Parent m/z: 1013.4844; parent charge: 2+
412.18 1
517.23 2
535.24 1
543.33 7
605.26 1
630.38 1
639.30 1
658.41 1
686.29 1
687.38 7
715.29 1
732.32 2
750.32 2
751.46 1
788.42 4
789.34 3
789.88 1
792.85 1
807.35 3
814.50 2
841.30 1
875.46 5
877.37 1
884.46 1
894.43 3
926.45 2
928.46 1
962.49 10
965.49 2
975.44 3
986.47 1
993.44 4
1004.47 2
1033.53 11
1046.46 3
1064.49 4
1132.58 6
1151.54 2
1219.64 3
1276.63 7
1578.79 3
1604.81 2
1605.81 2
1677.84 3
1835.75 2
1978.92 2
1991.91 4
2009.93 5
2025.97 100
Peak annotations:
y5: 543.33
y7: 687.38
y8: 788.42
y9: 875.46
y10: 962.49
y11: 1033.53
y12: 1132.58
y13: 1219.64
y14: 1276.63
y17: 1578.79
y17^2: 789.88
y18: 1677.84
y20^2: 926.45
b6: 535.24
b8: 750.32
b9: 807.35
b11: 993.44
b12: 1064.49
b13: 1151.54
b6-H2O: 517.23
b8-H2O: 732.32
b9-H2O: 789.34
b11-H2O: 975.44
b12-H2O: 1046.46
p-H2O^2: 1004.47
p: 2025.97
Proposed peptide: SSSSVSSQGSVASSTGSPASIR 0.99
Modified residues: none | Elemental formula: C79H136N26O36 | Theoretical neutral mass: 2024.9611 Da | Precursor error: -3.4 ppm | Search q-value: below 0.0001 | Protein match: Protein FAM83D (FAM83D, Q9H4H8) | Position in protein: 477-498 | Species: Homo sapiens | Measured neutral mass: 2024.954 Da | Residues whose order the peaks leave open: S7-Q8, G16-S17, P18-R22

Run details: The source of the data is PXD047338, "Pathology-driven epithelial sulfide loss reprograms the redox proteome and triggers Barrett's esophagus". The sample was obtained from Homo sapiens. Sample conditions: material: esophageal biopsy. The digest was prepared with trypsin. Run on timsTOF Pro 2.